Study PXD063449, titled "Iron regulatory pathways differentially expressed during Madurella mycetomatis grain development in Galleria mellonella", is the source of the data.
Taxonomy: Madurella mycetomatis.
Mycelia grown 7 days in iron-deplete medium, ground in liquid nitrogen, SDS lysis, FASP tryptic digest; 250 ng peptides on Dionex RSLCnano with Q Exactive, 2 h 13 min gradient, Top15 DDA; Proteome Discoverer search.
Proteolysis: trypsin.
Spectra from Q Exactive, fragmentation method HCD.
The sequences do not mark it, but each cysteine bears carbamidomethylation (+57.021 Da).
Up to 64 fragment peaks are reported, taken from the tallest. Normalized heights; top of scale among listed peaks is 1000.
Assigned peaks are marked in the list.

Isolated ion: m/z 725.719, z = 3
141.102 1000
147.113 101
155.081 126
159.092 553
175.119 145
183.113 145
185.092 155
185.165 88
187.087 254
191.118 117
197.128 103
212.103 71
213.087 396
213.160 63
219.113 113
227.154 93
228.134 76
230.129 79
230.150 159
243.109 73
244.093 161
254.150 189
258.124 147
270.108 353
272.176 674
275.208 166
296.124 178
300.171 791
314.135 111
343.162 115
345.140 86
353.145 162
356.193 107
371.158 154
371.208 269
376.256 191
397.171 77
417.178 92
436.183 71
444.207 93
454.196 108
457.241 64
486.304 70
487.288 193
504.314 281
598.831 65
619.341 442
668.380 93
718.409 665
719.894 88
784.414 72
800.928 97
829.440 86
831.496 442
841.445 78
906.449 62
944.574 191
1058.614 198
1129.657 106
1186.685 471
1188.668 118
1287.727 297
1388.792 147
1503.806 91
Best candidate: no peptide assigned
Observed mass: 2174.135 Da